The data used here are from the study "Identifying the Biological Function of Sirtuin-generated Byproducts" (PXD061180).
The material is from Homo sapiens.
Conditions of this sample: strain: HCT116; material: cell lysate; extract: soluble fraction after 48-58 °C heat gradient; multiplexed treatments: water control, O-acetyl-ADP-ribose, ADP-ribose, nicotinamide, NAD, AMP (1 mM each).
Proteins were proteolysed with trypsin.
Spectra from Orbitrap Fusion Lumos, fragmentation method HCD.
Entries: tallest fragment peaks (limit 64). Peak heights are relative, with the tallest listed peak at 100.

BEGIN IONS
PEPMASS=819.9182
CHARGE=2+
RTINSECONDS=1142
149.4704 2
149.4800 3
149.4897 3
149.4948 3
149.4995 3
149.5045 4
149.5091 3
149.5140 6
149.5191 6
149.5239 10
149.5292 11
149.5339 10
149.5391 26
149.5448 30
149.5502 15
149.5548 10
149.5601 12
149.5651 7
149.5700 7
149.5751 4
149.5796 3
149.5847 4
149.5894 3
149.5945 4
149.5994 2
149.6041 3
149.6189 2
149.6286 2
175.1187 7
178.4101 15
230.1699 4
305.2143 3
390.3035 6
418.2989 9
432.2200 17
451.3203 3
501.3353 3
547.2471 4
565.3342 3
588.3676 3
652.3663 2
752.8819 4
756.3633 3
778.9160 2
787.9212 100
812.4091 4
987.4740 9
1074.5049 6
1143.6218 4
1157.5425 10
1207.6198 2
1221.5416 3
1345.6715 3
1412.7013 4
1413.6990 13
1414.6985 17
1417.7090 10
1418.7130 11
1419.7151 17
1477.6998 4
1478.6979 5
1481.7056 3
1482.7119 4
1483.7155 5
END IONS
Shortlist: {"(tmtpro)-LM(ox)SPTLEDQER": "likely"}
Neutral mass: 1637.822 Da
Annotated peaks: 175.1187 [y1]; 305.2143 [tag ion]; 390.3035 [a1]; 418.2989 [b1]; 432.2200 [y3]; 501.3353 [b2-CH4SO]; 547.2471 [y4]; 565.3342 [b2]; 588.3676 [b3-CH4SO]; 652.3663 [b3]; 787.9212 [precursor-CH4SO^2]; 987.4740 [y8]; 1074.5049 [y9]; 1143.6218 [b8-CH4SO]; 1157.5425 [y10-CH4SO]; 1207.6198 [b8]; 1221.5416 [y10]